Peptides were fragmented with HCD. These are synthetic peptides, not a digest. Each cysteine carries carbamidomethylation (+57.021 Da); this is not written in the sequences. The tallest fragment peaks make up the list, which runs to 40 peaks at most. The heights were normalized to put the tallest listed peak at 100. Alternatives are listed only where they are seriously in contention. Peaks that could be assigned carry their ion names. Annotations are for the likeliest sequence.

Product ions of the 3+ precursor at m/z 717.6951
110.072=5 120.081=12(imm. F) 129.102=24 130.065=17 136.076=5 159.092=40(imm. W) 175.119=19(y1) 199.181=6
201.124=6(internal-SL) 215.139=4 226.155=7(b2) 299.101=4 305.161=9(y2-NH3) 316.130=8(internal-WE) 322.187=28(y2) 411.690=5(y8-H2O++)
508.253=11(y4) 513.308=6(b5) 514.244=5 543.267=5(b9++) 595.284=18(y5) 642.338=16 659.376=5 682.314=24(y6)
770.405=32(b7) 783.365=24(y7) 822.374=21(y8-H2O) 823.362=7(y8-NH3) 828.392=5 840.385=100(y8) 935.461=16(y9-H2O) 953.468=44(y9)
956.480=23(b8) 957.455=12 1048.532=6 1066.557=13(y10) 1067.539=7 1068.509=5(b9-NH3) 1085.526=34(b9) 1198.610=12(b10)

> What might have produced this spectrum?
KPSSLEQWEILGTSSGEFR
Chance of being right: 0.99

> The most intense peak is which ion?
m/z 840.385 is labelled y8, which refers to the last 8 residues (GTSSGEFR), charge 1+.

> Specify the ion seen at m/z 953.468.
Ion y9 is the peak at m/z 953.468: the last 9 residues (LGTSSGEFR), charge 1+.